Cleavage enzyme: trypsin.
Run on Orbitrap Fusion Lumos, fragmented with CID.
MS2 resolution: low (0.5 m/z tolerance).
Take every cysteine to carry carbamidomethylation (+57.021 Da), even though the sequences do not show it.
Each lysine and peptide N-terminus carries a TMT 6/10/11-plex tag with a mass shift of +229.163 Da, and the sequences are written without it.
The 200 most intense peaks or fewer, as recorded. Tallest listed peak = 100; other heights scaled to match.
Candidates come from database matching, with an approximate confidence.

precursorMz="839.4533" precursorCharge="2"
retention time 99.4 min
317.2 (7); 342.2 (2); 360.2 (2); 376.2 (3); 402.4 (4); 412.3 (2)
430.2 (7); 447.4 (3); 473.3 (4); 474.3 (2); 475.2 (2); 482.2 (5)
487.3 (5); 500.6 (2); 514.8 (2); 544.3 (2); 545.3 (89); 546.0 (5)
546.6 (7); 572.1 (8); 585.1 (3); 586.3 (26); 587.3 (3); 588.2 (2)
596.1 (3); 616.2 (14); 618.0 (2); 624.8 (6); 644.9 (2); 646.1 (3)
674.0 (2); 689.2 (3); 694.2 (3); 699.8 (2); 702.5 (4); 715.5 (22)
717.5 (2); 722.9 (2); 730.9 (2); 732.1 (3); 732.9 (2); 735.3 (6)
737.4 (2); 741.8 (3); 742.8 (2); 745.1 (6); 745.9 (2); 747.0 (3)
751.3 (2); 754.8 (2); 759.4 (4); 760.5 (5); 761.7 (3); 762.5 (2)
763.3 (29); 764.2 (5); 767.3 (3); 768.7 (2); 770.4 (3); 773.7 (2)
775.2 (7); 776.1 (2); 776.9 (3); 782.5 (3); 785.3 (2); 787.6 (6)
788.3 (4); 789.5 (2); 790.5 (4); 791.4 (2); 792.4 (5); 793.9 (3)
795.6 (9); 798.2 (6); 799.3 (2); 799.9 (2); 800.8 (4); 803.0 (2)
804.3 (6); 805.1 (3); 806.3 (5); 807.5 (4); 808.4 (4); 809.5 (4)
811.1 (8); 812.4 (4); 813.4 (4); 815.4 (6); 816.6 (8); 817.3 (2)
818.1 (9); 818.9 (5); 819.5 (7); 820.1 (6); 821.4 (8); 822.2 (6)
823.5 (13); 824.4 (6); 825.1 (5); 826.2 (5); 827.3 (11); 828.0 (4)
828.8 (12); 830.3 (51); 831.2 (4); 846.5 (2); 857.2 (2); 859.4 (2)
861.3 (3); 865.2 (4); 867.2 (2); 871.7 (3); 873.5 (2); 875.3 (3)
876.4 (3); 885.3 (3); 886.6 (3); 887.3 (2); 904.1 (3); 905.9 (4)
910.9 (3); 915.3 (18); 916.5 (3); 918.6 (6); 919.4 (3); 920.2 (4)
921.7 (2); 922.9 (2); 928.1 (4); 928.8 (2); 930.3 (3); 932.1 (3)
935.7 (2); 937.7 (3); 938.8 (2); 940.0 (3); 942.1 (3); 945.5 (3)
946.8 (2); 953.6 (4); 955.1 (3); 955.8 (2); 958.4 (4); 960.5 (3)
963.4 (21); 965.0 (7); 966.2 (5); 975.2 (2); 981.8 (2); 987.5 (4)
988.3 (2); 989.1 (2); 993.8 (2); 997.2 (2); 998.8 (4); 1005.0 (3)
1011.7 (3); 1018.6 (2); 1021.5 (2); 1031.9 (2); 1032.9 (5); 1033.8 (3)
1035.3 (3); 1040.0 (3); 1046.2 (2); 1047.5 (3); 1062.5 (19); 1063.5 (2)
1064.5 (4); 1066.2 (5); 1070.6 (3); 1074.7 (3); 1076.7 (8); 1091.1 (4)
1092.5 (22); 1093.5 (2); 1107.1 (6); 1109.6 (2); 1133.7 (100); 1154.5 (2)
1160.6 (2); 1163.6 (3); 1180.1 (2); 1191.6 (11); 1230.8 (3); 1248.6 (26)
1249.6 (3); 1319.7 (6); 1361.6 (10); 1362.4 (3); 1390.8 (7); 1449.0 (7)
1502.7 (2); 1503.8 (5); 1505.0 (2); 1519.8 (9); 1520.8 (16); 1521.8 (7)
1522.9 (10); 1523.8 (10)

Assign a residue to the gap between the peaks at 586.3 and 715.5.
The difference is 129.2, which corresponds to glutamate (E), residue mass 129.0.

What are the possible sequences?
SLDAFAEEVGAALR
Certainty: confident

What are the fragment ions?
ion	m/z
b1	317.2
y5	487.3
b3	545.3
y6	586.3
y6 13C	587.3
b4	616.2
y7	715.5
b5	763.3
b5 13C	764.2
precursor-H2O²⁺	830.3
y9	915.3
b7	963.4
y10	1062.5
y10 13C	1063.5
b8	1092.5
b8 13C	1093.5
y11	1133.7
b9	1191.6
y12 or b10	1248.6
b11	1319.7
y13	1361.6
y13 13C	1362.4

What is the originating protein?
18S rRNA aminocarboxypropyltransferase (Tsr3, Q5HZH2), residues 24 to 37.

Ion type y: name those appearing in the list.
y5, y6, y7, y9, y10, y11 and y13.

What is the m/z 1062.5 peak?
You are looking at y10 at m/z 1062.5, which corresponds to the last 10 residues (FAEEVGAALR), charge 1+.